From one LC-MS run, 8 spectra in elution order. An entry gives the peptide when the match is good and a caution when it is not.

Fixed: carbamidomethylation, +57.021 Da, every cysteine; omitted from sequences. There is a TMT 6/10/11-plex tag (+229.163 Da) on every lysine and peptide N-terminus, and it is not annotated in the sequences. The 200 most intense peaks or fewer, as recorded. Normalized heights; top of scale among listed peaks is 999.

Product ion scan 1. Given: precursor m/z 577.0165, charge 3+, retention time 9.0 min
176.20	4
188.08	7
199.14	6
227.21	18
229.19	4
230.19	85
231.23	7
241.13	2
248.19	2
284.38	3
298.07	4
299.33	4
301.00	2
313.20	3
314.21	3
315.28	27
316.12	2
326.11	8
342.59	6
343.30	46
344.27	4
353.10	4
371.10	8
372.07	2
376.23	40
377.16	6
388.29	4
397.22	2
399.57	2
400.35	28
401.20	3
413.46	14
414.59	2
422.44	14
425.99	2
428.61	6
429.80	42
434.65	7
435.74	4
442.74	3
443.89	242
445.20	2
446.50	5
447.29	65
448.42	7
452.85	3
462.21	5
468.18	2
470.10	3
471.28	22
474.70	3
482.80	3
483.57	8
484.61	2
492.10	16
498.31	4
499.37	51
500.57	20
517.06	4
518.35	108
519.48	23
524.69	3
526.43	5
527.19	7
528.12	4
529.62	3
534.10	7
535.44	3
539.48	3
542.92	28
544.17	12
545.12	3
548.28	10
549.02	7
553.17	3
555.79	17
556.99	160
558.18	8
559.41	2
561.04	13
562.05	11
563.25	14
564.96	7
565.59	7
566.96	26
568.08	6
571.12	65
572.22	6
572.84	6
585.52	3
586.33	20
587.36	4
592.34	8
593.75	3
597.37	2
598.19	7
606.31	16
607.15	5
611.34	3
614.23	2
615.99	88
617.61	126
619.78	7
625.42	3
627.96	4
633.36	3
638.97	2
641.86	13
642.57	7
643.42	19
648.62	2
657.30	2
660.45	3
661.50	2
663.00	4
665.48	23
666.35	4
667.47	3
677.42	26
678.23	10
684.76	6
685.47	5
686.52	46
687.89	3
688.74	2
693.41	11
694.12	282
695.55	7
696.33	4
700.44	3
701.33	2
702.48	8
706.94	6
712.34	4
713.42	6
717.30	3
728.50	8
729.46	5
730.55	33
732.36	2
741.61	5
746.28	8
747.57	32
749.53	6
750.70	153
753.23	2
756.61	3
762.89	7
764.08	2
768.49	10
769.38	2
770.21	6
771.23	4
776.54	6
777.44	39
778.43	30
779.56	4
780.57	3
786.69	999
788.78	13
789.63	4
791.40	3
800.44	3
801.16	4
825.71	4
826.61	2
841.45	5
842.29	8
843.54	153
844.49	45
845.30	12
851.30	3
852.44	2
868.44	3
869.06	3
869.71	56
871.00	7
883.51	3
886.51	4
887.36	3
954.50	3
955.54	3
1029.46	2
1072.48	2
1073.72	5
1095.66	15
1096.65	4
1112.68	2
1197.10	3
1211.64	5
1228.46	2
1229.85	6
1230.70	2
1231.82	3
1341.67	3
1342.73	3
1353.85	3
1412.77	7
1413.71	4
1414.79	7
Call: LGVSGSRPEVAAK
Conf.: very high
Intensity explained: 41%
Explained peaks: 315.28: a1, 343.30: b1, 376.23: y1, 377.16: y1 isotope, 400.35: b2, 401.20: b2 isotope, 443.89: b7++, 447.29: y2, 448.42: y2 isotope, 471.28: a3, 499.37: b3, 518.35: y3, 519.48: y3 isotope, 556.99: b9++, 571.12: parent-H2O+++, 586.33: b4, 587.36: b4 isotope, 615.99: y10++, 617.61: y4, 665.48: y11++, 677.42: b12++, 694.12: y12++, 730.55: b6, 843.54: y6, 844.49: y6 isotope

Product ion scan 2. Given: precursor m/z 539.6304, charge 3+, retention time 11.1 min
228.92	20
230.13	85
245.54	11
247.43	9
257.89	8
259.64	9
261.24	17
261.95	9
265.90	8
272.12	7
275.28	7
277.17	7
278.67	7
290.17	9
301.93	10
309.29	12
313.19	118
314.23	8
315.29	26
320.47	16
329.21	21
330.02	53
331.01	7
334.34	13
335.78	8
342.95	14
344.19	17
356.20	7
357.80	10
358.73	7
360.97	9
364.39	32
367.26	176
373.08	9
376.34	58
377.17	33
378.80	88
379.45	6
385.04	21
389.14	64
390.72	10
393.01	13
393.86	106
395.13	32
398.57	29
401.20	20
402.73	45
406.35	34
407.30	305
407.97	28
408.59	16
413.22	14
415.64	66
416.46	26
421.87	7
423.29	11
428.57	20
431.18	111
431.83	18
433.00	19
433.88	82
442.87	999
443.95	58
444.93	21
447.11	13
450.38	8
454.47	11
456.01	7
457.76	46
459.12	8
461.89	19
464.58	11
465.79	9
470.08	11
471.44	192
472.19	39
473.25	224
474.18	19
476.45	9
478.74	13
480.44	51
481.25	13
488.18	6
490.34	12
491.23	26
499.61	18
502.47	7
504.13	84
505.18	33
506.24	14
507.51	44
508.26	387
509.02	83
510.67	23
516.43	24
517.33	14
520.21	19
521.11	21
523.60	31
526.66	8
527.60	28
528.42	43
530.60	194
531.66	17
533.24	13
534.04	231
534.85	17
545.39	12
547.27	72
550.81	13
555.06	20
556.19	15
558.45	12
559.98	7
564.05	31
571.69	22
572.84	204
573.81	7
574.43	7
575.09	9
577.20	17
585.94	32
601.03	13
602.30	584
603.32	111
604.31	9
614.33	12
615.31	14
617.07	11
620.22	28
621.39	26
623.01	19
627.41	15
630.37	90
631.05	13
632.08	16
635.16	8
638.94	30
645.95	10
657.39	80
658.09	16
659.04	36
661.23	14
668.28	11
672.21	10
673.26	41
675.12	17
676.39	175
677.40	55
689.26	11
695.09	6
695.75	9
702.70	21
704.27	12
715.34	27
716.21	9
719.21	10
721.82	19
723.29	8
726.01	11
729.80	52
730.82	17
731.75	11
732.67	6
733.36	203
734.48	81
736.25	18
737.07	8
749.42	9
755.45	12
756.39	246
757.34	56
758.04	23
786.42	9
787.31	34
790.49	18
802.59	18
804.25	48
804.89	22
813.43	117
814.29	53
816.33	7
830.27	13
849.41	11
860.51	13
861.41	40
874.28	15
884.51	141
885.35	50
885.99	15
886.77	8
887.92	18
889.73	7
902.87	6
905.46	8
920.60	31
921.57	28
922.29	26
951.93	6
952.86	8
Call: unidentified

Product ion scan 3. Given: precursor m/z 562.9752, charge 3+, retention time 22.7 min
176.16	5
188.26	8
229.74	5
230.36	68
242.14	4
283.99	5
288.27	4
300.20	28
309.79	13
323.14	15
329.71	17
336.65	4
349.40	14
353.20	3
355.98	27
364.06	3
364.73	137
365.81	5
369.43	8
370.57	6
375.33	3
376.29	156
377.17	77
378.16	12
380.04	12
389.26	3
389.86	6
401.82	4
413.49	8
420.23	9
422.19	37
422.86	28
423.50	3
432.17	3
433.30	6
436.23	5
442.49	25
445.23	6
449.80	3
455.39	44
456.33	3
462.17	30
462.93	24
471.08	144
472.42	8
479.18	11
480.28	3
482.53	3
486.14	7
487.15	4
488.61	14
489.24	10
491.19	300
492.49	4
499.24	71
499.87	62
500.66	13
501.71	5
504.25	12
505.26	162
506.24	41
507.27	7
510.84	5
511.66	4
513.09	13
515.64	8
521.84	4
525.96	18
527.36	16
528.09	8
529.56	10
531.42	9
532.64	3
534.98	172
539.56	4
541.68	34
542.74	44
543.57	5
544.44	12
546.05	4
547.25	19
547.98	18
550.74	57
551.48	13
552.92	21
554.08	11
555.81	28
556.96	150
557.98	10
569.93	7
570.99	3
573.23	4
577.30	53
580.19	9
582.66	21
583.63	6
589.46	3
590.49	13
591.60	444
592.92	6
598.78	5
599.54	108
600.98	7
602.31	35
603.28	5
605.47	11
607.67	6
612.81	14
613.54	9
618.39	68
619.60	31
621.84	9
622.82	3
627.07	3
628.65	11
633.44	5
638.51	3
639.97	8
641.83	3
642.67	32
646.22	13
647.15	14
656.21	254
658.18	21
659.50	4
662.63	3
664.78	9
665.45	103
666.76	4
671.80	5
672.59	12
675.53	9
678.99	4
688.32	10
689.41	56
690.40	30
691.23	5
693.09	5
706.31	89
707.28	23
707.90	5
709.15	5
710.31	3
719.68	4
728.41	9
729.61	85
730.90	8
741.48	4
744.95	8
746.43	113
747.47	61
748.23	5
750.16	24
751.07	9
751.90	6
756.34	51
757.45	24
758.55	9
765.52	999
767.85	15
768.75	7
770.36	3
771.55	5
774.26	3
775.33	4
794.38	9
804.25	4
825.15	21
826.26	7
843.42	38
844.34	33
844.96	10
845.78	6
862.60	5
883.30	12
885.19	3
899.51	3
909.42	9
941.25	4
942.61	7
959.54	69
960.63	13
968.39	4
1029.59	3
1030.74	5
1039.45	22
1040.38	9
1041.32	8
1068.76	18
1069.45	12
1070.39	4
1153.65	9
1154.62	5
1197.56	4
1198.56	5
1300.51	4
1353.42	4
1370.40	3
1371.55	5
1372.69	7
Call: FLPAVSDENSK, carrying a sodium ion in place of a proton (+21.982 Da) at an undetermined site
Conf.: high
Explained peaks: 376.29: y1, 422.19: y5++, 462.17: a2, 491.19: b7++, 550.74: y8++, 555.81: b8++, 556.96: parent-H2O+++, 577.30: y3, 599.54: y9++, 656.21: b10++ or y10++, 658.18: b4, 689.41: y4-NH3, 690.40: y4-NH3 isotope, 706.31: y4, 707.28: y4 isotope, 843.42: y5

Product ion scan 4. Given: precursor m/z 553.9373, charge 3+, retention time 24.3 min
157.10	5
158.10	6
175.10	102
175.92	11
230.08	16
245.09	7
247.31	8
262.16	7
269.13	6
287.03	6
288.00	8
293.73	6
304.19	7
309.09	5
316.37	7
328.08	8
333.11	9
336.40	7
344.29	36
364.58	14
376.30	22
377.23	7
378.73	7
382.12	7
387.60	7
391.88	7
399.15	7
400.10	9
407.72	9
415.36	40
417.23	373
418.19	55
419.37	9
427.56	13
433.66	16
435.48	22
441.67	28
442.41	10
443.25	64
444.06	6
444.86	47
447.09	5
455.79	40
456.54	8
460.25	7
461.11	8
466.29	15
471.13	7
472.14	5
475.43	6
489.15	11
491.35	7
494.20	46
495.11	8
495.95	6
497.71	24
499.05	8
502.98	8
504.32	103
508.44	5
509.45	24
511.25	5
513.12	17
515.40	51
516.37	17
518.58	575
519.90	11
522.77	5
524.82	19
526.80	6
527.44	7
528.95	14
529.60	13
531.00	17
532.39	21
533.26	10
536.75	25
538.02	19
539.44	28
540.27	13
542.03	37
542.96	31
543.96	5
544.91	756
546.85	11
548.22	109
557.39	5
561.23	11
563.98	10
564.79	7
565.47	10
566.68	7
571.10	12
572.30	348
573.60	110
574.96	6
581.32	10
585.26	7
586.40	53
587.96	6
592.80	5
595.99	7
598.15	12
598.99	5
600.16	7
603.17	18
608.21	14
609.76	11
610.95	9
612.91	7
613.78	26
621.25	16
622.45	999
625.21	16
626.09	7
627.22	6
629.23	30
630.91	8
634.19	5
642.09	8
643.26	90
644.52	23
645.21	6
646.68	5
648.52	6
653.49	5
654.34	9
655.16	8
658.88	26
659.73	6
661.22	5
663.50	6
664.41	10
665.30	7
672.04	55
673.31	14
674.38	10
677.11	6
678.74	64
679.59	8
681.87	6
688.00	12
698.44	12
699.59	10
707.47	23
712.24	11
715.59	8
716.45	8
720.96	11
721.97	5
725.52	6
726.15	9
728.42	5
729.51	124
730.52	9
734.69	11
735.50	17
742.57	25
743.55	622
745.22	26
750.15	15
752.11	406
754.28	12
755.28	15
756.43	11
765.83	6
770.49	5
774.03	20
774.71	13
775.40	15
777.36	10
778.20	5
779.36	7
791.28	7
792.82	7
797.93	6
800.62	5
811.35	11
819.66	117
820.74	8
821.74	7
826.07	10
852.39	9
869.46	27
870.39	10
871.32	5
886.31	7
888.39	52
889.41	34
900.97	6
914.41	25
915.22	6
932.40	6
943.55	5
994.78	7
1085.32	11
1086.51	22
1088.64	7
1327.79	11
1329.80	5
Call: no confident match

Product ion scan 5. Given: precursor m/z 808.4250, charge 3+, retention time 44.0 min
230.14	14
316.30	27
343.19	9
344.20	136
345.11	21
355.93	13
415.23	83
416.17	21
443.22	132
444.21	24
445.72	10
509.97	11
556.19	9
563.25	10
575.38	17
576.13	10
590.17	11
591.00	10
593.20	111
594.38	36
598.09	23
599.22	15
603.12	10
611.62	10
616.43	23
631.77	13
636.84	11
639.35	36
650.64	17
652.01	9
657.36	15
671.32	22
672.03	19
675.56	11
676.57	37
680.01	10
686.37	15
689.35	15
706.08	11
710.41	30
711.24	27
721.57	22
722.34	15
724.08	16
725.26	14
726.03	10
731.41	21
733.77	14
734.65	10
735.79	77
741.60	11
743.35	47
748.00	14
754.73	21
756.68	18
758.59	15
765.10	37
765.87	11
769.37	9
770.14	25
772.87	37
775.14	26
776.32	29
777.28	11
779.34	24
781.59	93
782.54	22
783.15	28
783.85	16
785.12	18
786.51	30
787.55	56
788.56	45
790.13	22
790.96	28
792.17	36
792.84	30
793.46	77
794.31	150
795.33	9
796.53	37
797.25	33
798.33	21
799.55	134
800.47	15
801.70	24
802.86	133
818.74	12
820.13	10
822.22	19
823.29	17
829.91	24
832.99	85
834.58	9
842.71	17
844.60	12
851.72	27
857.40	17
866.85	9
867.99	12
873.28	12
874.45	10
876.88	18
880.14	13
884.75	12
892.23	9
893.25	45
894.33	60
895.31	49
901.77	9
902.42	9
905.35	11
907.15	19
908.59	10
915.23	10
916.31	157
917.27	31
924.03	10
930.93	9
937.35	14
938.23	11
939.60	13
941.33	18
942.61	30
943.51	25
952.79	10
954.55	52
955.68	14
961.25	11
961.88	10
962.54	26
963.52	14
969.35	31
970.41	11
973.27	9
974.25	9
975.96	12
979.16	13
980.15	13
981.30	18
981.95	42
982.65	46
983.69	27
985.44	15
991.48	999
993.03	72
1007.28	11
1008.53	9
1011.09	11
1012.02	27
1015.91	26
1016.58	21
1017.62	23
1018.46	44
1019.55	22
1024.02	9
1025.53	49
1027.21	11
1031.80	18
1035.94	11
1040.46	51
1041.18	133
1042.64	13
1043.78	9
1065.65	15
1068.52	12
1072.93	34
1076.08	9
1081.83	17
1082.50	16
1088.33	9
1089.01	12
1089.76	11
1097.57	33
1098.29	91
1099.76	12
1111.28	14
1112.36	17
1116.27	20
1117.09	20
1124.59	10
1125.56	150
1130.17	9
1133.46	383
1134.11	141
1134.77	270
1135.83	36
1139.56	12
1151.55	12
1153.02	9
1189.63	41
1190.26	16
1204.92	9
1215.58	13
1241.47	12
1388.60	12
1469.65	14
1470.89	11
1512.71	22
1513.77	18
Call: none found

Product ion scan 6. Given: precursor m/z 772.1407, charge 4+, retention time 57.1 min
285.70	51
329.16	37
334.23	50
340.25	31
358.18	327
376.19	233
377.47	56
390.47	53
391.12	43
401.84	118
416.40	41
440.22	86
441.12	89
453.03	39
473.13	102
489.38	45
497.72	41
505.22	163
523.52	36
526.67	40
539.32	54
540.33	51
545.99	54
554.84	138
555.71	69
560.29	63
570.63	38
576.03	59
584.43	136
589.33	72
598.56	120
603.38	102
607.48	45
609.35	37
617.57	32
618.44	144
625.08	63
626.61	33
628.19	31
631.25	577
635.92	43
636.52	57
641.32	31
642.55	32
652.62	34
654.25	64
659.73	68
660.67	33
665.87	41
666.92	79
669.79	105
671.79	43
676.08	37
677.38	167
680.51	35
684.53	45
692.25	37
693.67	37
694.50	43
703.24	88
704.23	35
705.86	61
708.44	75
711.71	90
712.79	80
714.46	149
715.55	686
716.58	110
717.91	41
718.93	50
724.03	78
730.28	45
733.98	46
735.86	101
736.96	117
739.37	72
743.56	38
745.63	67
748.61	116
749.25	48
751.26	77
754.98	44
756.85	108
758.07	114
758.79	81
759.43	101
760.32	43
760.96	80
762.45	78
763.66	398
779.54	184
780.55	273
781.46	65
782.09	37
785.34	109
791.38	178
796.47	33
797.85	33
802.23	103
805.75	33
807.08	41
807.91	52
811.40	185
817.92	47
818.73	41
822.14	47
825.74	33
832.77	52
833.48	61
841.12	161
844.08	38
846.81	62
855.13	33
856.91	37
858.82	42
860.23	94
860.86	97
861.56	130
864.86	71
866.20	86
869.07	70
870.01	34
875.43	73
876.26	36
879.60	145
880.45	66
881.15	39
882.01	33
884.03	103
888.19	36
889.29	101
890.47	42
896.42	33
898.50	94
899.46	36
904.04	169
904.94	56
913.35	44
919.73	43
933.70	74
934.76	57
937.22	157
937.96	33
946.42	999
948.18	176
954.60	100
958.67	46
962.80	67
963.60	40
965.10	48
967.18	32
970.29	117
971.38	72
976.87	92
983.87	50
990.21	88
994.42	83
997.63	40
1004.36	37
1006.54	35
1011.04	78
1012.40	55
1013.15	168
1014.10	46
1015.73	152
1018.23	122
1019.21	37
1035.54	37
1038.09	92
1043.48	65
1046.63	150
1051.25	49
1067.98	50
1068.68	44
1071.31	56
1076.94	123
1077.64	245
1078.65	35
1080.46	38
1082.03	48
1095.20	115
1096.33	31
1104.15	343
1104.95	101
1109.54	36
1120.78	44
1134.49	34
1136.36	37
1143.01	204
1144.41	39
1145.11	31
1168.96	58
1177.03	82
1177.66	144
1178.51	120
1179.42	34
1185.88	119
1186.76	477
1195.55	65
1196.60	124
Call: WGPPLVDGGSPISCYSVEMSPIEK with a sodium ion in place of a proton (+21.982 Da) (unlocalised)
Conf.: high
Explained peaks: 358.18: y4++ or y1-H2O, 376.19: y1, 401.84: y5++, 416.40: b1, 618.44: y3, 715.55: y4, 716.58: y4 isotope, 780.55: b5, 781.46: b5 isotope, 841.12: y12++, 861.56: b6-H2O, 879.60: b6, 880.45: b6 isotope, 946.42: y14++, 1018.23: y16++, 1046.63: y17++, 1104.15: y18++

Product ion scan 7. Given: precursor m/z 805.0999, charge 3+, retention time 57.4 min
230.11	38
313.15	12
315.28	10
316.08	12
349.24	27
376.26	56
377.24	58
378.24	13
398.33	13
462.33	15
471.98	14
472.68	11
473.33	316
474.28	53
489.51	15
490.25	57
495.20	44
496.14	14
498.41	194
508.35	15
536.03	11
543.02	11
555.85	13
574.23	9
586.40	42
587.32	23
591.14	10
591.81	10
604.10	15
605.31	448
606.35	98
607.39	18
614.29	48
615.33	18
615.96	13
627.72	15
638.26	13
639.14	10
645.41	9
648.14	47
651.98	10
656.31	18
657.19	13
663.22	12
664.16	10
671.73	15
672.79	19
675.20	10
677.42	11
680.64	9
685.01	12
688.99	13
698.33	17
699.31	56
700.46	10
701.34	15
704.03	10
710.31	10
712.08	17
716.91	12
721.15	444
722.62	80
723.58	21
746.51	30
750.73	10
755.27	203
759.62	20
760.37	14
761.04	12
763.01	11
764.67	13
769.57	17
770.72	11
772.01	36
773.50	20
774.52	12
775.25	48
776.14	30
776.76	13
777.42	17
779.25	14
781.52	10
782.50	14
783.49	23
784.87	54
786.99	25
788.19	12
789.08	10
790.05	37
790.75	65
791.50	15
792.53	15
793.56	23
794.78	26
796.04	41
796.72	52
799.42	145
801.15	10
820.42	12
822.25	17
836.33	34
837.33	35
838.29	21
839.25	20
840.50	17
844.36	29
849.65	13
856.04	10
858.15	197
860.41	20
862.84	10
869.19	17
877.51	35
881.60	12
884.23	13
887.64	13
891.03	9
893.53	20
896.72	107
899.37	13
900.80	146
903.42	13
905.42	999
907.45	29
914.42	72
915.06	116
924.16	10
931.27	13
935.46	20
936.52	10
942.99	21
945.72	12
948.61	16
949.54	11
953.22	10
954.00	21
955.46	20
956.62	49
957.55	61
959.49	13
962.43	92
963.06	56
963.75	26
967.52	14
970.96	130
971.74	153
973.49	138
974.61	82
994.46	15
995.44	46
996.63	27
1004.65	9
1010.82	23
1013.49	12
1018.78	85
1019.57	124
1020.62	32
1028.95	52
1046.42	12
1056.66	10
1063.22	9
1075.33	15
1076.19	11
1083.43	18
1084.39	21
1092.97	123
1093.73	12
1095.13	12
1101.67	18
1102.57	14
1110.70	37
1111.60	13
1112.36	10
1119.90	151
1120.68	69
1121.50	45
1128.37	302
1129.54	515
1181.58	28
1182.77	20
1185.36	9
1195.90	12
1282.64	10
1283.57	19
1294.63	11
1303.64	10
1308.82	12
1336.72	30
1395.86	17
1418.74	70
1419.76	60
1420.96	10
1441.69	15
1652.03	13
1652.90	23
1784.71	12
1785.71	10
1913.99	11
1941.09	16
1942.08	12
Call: unassigned

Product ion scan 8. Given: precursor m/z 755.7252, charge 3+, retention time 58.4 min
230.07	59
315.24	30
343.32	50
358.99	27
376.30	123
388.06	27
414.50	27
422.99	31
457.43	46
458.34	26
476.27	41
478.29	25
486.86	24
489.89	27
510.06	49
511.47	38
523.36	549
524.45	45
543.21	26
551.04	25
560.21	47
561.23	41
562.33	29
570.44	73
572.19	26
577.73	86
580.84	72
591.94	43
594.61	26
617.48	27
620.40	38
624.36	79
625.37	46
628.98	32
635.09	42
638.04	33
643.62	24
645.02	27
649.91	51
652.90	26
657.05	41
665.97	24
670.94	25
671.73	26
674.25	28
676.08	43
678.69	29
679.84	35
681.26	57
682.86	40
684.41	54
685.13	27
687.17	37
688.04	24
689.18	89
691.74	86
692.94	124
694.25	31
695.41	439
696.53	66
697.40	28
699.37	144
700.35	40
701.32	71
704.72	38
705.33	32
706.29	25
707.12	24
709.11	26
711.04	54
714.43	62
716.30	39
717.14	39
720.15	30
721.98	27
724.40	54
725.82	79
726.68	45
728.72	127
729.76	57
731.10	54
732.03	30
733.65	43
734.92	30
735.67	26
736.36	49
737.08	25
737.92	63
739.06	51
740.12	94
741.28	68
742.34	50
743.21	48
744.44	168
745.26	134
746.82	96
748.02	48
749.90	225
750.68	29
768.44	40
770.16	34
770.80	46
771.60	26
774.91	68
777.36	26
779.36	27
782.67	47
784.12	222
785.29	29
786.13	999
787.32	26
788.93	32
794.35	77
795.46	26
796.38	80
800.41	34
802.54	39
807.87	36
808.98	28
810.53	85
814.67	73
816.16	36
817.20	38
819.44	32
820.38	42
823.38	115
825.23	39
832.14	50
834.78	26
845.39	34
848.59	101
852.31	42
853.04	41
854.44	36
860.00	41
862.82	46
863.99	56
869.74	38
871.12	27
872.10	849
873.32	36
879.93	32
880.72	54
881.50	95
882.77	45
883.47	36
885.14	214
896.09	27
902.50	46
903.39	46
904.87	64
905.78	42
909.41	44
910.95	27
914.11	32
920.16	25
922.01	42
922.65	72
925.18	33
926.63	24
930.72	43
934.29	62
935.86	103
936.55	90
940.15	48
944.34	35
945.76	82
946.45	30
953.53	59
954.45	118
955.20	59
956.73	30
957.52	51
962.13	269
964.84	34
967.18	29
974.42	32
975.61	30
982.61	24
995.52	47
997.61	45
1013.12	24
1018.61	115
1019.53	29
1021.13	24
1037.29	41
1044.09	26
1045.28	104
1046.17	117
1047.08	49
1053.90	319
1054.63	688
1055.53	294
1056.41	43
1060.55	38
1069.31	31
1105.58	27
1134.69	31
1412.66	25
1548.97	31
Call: unknown

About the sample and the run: The material is from Homo sapiens. Sample details: material: cell line lysate. enzyme=trypsin. Acquired on Orbitrap Fusion with CID. Low-resolution MS/MS; allow 0.5 m/z on fragment masses.